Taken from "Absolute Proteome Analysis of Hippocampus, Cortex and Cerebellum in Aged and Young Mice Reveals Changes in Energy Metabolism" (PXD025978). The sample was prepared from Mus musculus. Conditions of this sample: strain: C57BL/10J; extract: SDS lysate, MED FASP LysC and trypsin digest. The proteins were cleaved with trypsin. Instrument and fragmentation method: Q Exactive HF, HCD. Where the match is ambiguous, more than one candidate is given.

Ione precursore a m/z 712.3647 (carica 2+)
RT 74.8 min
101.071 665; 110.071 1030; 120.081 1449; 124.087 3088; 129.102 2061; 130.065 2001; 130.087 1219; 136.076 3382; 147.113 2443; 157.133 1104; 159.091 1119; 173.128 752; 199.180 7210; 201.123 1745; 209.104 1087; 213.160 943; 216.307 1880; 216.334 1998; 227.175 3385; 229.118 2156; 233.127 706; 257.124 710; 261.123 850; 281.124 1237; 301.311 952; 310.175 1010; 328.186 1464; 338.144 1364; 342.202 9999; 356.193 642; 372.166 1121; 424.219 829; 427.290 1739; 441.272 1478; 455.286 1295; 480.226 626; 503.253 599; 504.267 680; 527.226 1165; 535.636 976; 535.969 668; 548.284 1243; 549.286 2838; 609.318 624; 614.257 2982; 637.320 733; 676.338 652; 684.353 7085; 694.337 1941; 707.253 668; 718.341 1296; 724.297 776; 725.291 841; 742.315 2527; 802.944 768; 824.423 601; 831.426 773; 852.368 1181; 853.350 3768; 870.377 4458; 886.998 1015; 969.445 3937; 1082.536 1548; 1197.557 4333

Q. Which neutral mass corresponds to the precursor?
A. The neutral mass is 1422.715 Da, from (m/z − 1.00728) × 2.

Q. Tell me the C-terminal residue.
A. K (lysine).

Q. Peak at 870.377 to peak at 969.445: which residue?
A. The step is 99.068; valine (V) has residue mass 99.068 and matches it.

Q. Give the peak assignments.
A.
| m/z | ion |
|---|---|
| 147.113 | y1 +K |
| 310.175 | y2 +Y |
| 424.219 | y3 +N |
| 527.226 | y4 +C |
| 614.257 | y5 +S |
| 742.315 | y6 +Q |
| 870.377 | y7 +Q |
| 969.445 | y8 +V |
| 1082.536 | y9 +L |
| 1197.557 | y10 +D |
| 227.175 | b2 +LL |
| 342.202 | b3 +D |
| 455.286 | b4 +L |
| 129.102 | y1-H2O |
| 130.087 | y1-NH3 |
| 725.291 | y6-NH3 |
| 852.368 | y7-H2O |
| 853.350 | y7-NH3 |
| 199.180 | a2 |
| 427.290 | a4 |
| 201.123 | int(LD-CO) |
| 213.160 | int(LV) |
| 229.118 | int(LD) |
| 257.124 | int(QQ) |
| 328.186 | int(DLV) |
| 356.193 | int(VQQ) |
| 441.272 | int(LDLV) |
| 101.071 | Imm-Q |
| 136.076 | Imm-Y |

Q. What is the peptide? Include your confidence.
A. LLDLVQQSCNYK
Certainty: 0.99